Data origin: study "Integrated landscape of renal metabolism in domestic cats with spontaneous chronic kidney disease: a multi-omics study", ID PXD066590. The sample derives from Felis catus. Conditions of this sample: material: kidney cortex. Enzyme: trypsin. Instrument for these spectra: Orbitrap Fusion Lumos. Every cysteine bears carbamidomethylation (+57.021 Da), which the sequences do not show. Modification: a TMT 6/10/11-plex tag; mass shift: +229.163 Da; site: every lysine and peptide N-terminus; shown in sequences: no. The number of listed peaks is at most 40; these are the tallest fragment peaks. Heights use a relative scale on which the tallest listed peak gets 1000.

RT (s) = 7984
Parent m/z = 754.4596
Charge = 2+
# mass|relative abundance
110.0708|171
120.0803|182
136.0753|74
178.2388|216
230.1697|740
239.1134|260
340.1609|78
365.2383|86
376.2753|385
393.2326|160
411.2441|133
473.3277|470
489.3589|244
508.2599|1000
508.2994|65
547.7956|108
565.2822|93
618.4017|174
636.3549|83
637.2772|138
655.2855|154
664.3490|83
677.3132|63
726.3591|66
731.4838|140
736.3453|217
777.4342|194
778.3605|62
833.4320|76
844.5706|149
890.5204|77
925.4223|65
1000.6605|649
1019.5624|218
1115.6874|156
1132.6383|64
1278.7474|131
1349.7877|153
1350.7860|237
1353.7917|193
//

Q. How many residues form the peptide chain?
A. 9 residues long.

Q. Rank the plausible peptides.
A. YN[+0.9840]GVLIELK (prob. 0.99)

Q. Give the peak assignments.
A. y1 376.2753, y2 489.3589, y3 618.4017, y4 731.4838, y5 844.5706, y7 1000.6605, y8 1115.6874, b1 393.2326, b2 508.2599, b3 565.2822, b4 664.3490, b5 777.4342, b6 890.5204, b7 1019.5624, b8 1132.6383, a1 365.2383, a4 636.3549, imm(Y) 136.0753, intact tag 230.1697

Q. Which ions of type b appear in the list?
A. b1, b2, b3, b4, b5, b6, b7 and b8.

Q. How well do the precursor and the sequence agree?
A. Expected m/z 754.4604; deviation -1.1 ppm.

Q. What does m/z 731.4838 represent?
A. Ion: y4. m/z: 731.4838. Corresponds to the last 4 residues (IELK), charge 1+.

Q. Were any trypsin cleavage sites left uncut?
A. No, none.